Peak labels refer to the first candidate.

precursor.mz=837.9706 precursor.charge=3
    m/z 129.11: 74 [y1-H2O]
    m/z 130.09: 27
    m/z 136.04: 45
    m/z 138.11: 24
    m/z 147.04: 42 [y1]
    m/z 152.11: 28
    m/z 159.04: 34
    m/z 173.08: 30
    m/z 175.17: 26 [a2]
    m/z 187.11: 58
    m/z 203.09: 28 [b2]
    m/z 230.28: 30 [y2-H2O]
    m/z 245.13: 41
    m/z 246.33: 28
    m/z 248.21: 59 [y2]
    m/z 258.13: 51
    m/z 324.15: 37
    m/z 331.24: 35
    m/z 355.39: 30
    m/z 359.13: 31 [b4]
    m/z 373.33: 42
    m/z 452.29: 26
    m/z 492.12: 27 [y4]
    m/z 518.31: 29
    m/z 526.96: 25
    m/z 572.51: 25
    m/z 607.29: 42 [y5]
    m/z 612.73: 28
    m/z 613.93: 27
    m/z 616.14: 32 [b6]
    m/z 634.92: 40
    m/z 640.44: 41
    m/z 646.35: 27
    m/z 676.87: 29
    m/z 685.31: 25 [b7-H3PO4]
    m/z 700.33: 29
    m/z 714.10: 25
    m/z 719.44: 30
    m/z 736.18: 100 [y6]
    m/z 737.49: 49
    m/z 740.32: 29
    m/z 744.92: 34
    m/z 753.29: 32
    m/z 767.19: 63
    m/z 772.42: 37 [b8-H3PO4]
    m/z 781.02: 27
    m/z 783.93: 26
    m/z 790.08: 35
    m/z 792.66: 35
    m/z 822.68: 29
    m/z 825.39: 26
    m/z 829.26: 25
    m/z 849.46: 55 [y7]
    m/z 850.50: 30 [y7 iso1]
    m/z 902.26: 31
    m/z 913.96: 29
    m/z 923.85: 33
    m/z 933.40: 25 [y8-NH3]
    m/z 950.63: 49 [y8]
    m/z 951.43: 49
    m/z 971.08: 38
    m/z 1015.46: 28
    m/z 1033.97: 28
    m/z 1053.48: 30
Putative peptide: SDGVKES(+79.97)SES(+79.97)T(+79.97)NTTIEDEDTK
Match confidence: 25%
Runners-up: SDGVKESS(+79.97)ES(+79.97)T(+79.97)NTTIEDEDTK 15%; SDGVKES(+79.97)S(+79.97)ES(+79.97)TNTTIEDEDTK 10%; SDGVKES(+79.97)SES(+79.97)TNT(+79.97)TIEDEDTK 10%; another sequence or form 40%
Same sequence; the site is what is uncertain.
Neutral mass: 2510.890 Da

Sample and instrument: Organism(s): Homo sapiens. Mass spectrometer: Orbitrap Fusion Lumos. Low-resolution MS/MS; allow 0.5 m/z on fragment masses.